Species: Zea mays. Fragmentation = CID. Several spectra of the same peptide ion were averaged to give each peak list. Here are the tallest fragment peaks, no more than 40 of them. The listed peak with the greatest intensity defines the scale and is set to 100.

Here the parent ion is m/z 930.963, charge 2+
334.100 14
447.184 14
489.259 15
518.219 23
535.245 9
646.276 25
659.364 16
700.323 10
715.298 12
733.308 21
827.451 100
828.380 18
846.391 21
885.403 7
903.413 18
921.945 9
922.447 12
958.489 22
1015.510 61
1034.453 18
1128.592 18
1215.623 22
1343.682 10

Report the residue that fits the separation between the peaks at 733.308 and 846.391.
The residue matching the gap of 113.083 is leucine or isoleucine (L/I), residue mass 113.084.

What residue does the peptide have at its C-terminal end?
Lysine, K.

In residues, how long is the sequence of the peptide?
It has 19 residues.

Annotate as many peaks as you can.
- 489.26: y5
- 659.36: y7
- 827.45: y9
- 958.49: y10
- 1015.51: y11
- 1128.59: y12
- 1215.62: y13
- 1343.68: y14
- 334.10: b3
- 447.18: b4
- 518.22: b5
- 646.28: b6
- 733.31: b7
- 846.39: b8
- 903.41: b9
- 1034.45: b10
- 715.30: b7-H2O
- 828.38: b8-H2O
- 885.40: b9-H2O
- 921.95: prec-H2O 2+
- 922.45: prec-H2O 2+ isotope

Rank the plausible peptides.
MSDLAQSLGMPAGLGDGLK (confidence 99%)

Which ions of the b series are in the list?
b3, b4, b5, b6, b7, b8, b9 and b10.

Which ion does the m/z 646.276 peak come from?
The peak at m/z 646.276 comes from b6, that is, the first 6 residues (MSDLAQ), charge 1+.

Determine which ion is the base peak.
The ion y9 accounts for m/z 827.451: the last 9 residues (PAGLGDGLK), charge 1+.